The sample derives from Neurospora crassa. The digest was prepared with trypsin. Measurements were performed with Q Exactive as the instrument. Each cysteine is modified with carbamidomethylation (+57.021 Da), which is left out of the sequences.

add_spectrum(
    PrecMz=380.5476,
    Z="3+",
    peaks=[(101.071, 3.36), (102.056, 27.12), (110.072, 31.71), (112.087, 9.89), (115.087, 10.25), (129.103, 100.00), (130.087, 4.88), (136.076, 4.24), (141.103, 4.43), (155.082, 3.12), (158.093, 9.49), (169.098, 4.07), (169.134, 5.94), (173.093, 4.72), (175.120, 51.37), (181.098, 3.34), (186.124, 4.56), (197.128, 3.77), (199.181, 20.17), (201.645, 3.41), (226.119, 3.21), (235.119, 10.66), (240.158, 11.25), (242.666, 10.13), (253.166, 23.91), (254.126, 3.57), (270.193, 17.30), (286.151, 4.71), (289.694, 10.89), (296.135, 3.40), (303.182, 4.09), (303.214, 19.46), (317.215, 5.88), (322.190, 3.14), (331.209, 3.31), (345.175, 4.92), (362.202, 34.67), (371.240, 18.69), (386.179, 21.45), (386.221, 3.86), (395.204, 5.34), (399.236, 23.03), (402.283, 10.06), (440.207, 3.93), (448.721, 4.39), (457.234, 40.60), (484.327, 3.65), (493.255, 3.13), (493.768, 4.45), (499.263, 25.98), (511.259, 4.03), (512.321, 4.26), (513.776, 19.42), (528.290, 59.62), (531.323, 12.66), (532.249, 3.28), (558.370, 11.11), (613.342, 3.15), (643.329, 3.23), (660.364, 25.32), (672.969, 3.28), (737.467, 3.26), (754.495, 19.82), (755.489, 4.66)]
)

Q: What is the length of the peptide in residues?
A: Length: 9 residues.

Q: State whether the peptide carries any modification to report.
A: No reportable modification.

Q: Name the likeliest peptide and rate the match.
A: LLNRDPQQR
Assignment confidence: 0.99

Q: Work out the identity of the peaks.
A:
immonium Q	101.071
immonium R-NH3	112.087
y1-NH3+	158.093
y1+	175.120
a2+	199.181
b4-H2O++	240.158
y2-NH3+	286.151
y2+	303.182
NRD internal	386.179
y7-NH3++	448.721
y7++	457.234
LNRD internal	499.263
y4-NH3+	511.259
y8++	513.776
y4+	528.290